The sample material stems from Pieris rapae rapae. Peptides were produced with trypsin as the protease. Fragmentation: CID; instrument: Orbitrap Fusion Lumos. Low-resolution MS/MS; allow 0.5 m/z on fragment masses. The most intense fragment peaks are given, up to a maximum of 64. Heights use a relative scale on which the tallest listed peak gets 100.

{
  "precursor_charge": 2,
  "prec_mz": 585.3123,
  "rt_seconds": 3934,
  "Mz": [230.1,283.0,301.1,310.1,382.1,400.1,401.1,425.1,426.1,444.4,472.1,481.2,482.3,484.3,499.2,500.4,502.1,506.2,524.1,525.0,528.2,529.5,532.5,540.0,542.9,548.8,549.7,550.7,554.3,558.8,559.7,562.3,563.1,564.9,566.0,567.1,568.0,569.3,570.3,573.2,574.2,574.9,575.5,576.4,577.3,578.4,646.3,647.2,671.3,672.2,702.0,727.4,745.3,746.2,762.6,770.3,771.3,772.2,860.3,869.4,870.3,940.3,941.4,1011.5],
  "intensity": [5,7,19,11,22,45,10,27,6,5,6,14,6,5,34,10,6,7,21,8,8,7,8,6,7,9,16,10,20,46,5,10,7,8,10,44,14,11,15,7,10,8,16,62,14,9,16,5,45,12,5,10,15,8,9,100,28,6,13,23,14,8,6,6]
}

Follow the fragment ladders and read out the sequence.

Precursor m/z 585.3123 at 2+ works out to 1168.610 Da neutral mass.

Take water plus a proton (19.018) as the start and read the y series from the C-terminus:
y2 310.1: +291.1 = possibly C(+57.02) + M, or K/Q + Y (order not shown)
y3 425.1: +115.0 = D
y4 524.1: +99.0 = V
y5 671.3: +147.2 = F
y6 770.3: +99.0 = V
y7 869.4: +99.1 = V
y8 940.3: +70.9 = A
y9 1011.5: +71.2 = A
Last y ion to whole peptide (MH+): 158.1 = possibly A + S, or G + T (order not shown)

b series, read from the N-terminus, beginning at a proton (1.007):
b 230.1: +229.1 = possibly D + N, or K/Q + T (order not shown)
b 301.1: +71.0 = A
b 400.1: +99.0 = V
b 499.2: +99.1 = V
b 646.3: +147.1 = F
b 745.3: +99.0 = V
b 860.3: +115.0 = D
From the final b ion to the whole peptide (MH+ minus water): 291.3 = possibly C(+57.02) + M, or K/Q + Y (order not shown)

From these steps alone: <gap 158.1>AAVVFVD<gap 291.1>.

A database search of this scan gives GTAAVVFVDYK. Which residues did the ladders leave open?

Gap 158.1 -> GT (158.069)
Gap 291.1 -> YK (291.158)
The whole peptide comes to 1168.613 Da, against 1168.610 measured.

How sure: 99%
Labelled peaks: 310.1 [y2]; 425.1 [y3]; 524.1 [y4]; 671.3 [y5]; 770.3 [y6]; 869.4 [y7]; 940.3 [y8]; 1011.5 [y9]; 230.1 [b3]; 301.1 [b4]; 400.1 [b5]; 499.2 [b6]; 646.3 [b7]; 745.3 [b8]; 860.3 [b9]; 283.0 [b4-H2O]; 382.1 [b5-H2O]; 481.2 [b6-H2O]; 727.4 [b8-H2O]; 576.4 [prec-H2O^2+]; 401.1 [b5 isotope]; 426.1 [y3 isotope]; 482.3 [b6-H2O isotope]; 500.4 [b6 isotope]; 525.0 [y4 isotope]; 647.2 [b7 isotope]; 672.2 [y5 isotope]; 746.2 [b8 isotope]; 771.3 [y6 isotope]; 870.3 [y7 isotope]